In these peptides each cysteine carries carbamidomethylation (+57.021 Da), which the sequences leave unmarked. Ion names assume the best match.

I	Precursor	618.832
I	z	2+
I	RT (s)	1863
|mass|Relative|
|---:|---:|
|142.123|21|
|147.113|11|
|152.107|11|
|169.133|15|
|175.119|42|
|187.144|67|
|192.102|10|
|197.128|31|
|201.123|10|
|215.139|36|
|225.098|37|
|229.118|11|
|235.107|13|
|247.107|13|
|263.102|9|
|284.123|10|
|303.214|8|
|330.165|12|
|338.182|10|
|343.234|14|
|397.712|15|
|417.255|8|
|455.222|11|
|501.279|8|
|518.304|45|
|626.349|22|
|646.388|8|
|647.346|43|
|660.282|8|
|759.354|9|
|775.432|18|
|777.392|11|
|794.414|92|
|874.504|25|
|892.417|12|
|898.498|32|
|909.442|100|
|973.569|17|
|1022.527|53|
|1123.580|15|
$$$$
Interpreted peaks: 175.12 [y1], 303.21 [y2], 417.26 [y3], 518.30 [y4], 647.35 [y5], 794.41 [y6], 397.71 [y6^2], 909.44 [y7], 455.22 [y7^2], 1022.53 [y8], 1123.58 [y9], 215.14 [b2], 501.28 [y4-NH3], 777.39 [y6-NH3], 892.42 [y7-NH3], 197.13 [b2-H2O], 187.14 [a2], 201.12 [internal-LD-CO], 229.12 [internal-LD], 235.11 [internal-DF-CO], 263.10 [internal-DF], 330.17 [internal-TLD]
Candidates, best first:
#1 LTLDFETNKR	99%
Molecular formula: C54H89N15O18
Intensity explained: 69%
Bonds covered: 9 of 9
From protein: 40S ribosomal protein S17 (MMYC01_209231, A0A175VUW6)
Residues: 24-33
Protein's organism: Madurella mycetomatis
Observed mass: 1235.649 Da
Likely also present: SDEKEAVVELQPGEPVK, charge 3, m/z 618.65; its peaks: 147.11 [y1], 343.23 [y3], 626.35 [y6], 660.28 [b6], 759.35 [b7]

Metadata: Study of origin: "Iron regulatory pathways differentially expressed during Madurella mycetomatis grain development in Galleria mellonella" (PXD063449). Organism: Madurella mycetomatis. Experimental condition: strain: MM55; material: mycelia; treatment: iron limitation; time: 7 days; medium: iron-deplete yeast nitrogen base with glucose and glutamine, pH 6.5; extract: SDS lysate, FASP tryptic digest. Protease: trypsin. Fragmentation was carried out by HCD, with Q Exactive as the instrument.